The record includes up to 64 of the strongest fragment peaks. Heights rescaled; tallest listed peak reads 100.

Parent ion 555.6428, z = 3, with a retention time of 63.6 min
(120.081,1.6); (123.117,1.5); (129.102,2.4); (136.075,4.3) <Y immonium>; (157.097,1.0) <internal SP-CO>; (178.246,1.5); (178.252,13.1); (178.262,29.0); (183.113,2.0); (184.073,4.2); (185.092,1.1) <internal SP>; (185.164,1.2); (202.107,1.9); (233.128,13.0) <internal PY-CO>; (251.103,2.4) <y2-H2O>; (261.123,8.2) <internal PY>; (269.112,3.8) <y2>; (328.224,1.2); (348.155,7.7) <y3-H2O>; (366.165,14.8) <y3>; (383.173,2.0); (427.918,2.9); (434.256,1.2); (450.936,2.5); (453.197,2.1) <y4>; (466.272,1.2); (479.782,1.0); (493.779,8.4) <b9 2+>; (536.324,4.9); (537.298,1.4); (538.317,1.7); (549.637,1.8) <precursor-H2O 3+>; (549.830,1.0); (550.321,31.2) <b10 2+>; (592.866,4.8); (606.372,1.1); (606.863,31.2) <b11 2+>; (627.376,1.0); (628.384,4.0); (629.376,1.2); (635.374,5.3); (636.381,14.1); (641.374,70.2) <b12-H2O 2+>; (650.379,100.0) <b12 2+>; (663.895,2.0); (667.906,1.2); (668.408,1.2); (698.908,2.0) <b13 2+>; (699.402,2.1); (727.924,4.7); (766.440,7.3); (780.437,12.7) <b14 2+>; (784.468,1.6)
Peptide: GPRRYTIAALLSPYS
Posterior probability: 0.90
Mass error: +1.2 ppm
Matched intensity: 71%
Backbone bonds with an ion: 6 of 14
Protein's organism: Homo sapiens
Residues the ladder does not order: G1-A9

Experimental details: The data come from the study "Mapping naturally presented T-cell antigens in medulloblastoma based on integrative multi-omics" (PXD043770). Sample organism: Homo sapiens. Experimental condition: material: brain tumor tissue; clinical group: medulloblastoma; extract: HLA class II immunoprecipitation (Tü39 and L243). Protease: none. Acquisition: HCD on Orbitrap Fusion Lumos.